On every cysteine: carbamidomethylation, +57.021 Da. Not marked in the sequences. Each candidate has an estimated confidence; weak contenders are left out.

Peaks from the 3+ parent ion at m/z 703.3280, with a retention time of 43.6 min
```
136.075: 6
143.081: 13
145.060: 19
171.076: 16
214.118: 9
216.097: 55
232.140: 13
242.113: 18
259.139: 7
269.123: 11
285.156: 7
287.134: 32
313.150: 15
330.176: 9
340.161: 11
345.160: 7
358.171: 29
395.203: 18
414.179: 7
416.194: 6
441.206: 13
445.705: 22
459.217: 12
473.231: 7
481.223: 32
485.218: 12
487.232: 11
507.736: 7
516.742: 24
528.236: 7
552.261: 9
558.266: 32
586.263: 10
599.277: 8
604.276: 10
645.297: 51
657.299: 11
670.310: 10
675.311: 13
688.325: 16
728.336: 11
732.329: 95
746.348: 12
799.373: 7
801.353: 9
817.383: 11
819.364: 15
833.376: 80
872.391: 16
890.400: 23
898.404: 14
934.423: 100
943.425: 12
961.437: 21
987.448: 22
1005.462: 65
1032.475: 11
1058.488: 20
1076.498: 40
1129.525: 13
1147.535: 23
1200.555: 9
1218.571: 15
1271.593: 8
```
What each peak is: {"imm. Y": 136.075, "int. AA": 143.081, "b2+": 145.060, "int. AAA": 214.118, "b3+": 216.097, "y2+": 232.140, "a4+": 259.139, "b4-H2O+": 269.123, "int. AAAA": 285.156, "b4+": 287.134, "a5+": 330.176, "b5-H2O+": 340.161, "int. AAMA": 345.160, "b5+": 358.171, "y3+": 395.203, "b6-H2O+": 441.206, "b6+": 459.217, "b7-H2O+": 528.236, "y4+": 558.266, "b8-H2O+": 599.277, "y5+": 645.297, "b9-H2O+": 670.310, "b9+": 688.325, "y6+": 732.329, "y15++": 746.348, "b10-H2O+": 801.353, "b10+": 819.364, "y7+": 833.376, "b11-H2O+": 872.391, "b11+": 890.400, "y8+": 934.423, "b12-H2O+": 943.425, "b12+": 961.437, "y9-H2O+": 987.448, "y9+": 1005.462, "b13+": 1032.475, "y10-H2O+": 1058.488, "y10+": 1076.498, "y11-H2O+": 1129.525, "y11+": 1147.535, "y12-H2O+": 1200.555, "y12+": 1218.571, "y13-H2O+": 1271.593}
Sequence: SGAAATSAAMAAAAATTSSYYGR
Certainty: secure
Alternatives: none
Protein: RNA-binding protein 4B (RBM4B, Q9BQ04)
Species: Homo sapiens

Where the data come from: In terms of species, the sample is from Homo sapiens. Peptides were fragmented with HCD.